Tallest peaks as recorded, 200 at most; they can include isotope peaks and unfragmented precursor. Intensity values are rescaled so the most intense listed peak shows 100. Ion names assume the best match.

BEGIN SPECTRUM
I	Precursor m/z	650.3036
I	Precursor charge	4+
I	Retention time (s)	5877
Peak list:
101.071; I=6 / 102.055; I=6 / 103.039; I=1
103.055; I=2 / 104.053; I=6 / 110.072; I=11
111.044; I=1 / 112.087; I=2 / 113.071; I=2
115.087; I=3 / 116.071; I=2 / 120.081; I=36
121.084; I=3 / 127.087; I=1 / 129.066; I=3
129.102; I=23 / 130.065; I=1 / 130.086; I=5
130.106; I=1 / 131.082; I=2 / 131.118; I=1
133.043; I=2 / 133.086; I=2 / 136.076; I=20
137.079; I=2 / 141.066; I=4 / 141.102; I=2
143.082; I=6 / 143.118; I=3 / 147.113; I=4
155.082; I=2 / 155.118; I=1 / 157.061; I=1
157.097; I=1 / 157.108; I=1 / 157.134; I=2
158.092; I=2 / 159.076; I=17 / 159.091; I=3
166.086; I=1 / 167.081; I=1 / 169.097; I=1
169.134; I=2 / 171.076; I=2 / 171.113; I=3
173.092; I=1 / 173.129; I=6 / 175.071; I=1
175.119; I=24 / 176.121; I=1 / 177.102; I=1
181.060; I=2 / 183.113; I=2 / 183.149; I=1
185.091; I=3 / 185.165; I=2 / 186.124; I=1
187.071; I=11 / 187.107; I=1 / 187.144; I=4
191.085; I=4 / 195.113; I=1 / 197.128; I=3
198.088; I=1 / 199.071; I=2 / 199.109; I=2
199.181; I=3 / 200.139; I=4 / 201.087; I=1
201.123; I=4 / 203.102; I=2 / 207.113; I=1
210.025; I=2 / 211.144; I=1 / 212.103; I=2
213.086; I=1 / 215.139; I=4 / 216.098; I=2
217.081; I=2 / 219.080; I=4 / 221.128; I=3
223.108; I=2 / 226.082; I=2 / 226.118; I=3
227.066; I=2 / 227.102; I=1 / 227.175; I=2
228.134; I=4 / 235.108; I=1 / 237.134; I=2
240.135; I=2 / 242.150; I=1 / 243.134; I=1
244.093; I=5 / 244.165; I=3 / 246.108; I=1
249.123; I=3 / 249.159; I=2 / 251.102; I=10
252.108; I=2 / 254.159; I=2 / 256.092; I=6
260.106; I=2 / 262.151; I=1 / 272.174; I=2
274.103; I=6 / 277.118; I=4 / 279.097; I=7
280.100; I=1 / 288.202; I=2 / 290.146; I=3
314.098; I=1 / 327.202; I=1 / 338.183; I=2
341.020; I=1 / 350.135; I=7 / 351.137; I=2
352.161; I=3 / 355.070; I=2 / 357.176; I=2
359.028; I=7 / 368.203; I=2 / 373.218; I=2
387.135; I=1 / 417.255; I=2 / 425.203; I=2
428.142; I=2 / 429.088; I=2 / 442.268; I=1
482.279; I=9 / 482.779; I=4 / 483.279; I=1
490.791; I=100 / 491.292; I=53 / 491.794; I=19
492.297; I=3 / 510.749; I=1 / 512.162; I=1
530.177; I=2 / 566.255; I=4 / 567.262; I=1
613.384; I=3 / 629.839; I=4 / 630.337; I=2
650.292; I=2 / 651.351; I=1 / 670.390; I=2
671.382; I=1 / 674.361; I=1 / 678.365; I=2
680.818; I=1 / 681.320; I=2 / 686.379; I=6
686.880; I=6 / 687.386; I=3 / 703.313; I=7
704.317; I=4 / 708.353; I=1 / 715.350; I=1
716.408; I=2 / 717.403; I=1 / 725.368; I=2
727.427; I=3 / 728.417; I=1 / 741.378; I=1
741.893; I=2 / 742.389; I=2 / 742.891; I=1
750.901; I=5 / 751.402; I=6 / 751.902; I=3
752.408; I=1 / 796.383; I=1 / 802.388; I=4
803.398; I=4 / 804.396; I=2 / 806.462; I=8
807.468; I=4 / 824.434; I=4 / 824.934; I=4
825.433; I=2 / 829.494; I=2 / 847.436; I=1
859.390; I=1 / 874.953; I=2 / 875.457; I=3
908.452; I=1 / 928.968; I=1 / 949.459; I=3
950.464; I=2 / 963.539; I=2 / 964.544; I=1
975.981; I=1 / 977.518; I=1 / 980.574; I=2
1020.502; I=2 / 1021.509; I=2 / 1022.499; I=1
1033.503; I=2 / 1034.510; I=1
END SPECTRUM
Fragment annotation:
101.071,imm(Q)
102.055,imm(E)
104.053,imm(M)
112.087,imm(R-NH3)
120.081,imm(F)
121.084,imm(F) isotope
136.076,imm(Y)
137.079,imm(Y) isotope
157.108,y1-H2O
158.092,y1-NH3
159.076,a2
169.134,int(PV-CO)
175.119,y1
176.121,y1 isotope
185.091,int(DP-CO)
187.071,b2
191.085,int(SM-CO)
197.128,int(PV)
199.071,int(DT-H2O)
212.103,int(NP)
213.086,int(DP)
215.139,int(EI-CO)
216.098,int(QD-CO)
217.081,int(DT)
219.080,int(SM)
221.128,int(TF-CO)
243.134,int(EI)
244.093,int(QD)
246.108,a3
249.123,int(TF)
251.102,int(YD-CO)
252.108,int(YD-CO) isotope
254.159,int(PR)
256.092,b3-H2O
260.106,int(MQ)
274.103,b3
277.118,int(FE)
279.097,int(YD)
280.100,int(YD) isotope
368.203,int(PRN)
387.135,b4-H2O
417.255,y3
442.268,y7++
482.279,y8-NH3++
482.779,y8-NH3++ isotope
483.279,y8-NH3++ 2nd isotope
490.791,y8++
491.292,y8++ isotope
491.794,y8++ 2nd isotope
492.297,y8++ 3rd isotope
613.384,y5
629.839,y10++
630.337,y10++ isotope
678.365,int(PRNPVN)
686.379,y11++
686.880,y11++ isotope
687.386,y11++ 2nd isotope
727.427,y6
741.893,y12-H2O++
742.389,y12-NH3++
742.891,y12-NH3++ isotope
750.901,y12++
751.402,y12++ isotope
751.902,y12++ 2nd isotope
752.408,y12++ 3rd isotope
824.434,y13++
824.934,y13++ isotope
825.433,y13++ 2nd isotope
874.953,y14++
875.457,y14++ isotope
975.981,y16++
980.574,y8
1033.503,y17++
ID: DASMQDSDTFEIYDPRNPVNKR
ID confidence: 0.90
Modifications: none
Precursor error: +1.4 ppm
Explained intensity: 61%
From protein: Spliceosome-associated protein CWC27 homolog (CWC27, Q6UX04)
Protein's organism: Homo sapiens
Observed mass: 2597.185 Da

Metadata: Species of origin: Homo sapiens. Sample conditions: material: peripheral blood mononuclear cells; treatment: inflammatory stimulation plus dexamethasone; extract: nuclear proteins; method: Q Exactive LC-MS/MS. Enzymatic digestion was performed using trypsin. Peptide fragmentation: HCD.